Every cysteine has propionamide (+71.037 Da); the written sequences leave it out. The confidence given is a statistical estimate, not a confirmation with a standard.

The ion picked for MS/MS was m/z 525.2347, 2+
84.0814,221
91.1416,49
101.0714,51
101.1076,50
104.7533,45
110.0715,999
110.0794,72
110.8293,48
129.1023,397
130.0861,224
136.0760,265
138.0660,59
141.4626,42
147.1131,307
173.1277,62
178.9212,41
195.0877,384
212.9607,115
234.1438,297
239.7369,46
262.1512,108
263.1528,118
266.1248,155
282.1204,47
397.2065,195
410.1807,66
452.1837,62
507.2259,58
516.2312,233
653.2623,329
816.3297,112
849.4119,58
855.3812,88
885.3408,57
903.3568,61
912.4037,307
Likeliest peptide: HGSQQDYSK, probability 0.99
Modified residues: none; Error: -2.4 ppm; Bonds covered: 7 of 8; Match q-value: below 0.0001; From protein: Src substrate cortactin (CTTN, Q1RMR3); Protein's organism: Bos taurus; Residues whose order the peaks leave open: Q5-D6
Peaks accounted for: {"84.0814": "immonium K-NH3", "101.0714": "immonium Q", "101.1076": "immonium K", "110.0715": "immonium H", "129.1023": "y1-H2O", "130.0861": "y1-NH3", "136.0760": "immonium Y", "147.1131": "y1", "195.0877": "b2", "234.1438": "y2", "282.1204": "b3", "397.2065": "y3", "410.1807": "b4", "452.1837": "b8++", "516.2312": "prec-H2O++", "653.2623": "b6", "816.3297": "b7", "855.3812": "y7", "885.3408": "b8-H2O", "903.3568": "b8", "912.4037": "y8"}

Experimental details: organism=Bos taurus. The sample: strain: German Holstein; material: kidney cortex and medulla; medium: total mixed ration, 15% crude protein. Protein cleavage by trypsin. MS used: Q Exactive HF.